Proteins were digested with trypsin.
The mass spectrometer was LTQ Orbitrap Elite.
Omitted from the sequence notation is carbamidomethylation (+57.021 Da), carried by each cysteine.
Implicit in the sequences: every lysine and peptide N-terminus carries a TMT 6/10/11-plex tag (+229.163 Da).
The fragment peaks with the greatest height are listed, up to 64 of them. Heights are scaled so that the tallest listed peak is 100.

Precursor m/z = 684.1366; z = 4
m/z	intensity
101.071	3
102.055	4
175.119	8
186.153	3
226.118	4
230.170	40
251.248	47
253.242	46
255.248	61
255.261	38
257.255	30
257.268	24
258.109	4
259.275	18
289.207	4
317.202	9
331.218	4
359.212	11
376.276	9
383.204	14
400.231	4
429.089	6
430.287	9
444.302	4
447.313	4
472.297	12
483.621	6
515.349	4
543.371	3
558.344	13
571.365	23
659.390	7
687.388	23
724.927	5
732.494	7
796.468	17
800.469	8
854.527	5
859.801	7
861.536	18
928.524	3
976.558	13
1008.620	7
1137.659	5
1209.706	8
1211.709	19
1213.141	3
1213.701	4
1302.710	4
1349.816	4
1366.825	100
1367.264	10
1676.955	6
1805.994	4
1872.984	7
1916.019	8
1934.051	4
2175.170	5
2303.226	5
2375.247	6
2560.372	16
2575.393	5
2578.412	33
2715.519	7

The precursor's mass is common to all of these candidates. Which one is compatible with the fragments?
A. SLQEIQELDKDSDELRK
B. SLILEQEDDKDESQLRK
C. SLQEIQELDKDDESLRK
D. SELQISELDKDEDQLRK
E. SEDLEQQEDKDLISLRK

C, peptide SLQEIQELDKDDESLRK.

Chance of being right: 0.99
Identified fragments: 230.170 = intact tag, 687.388 = b4, 861.536 = y5, 558.344 = b3, 976.558 = y6, 1367.264 = prec++, 430.287 = b2, 317.202 = b1, 376.276 = y1, 800.469 = b5, 659.390 = a4, 1872.984 = b12, 732.494 = y4, 1676.955 = y10, 483.621 = y8+++, 724.927 = y8++, 1934.051 = y12, 1805.994 = y11, 289.207 = a1, 515.349 = y2-NH3, 102.055 = E immonium, 928.524 = b6, 101.071 = Q immonium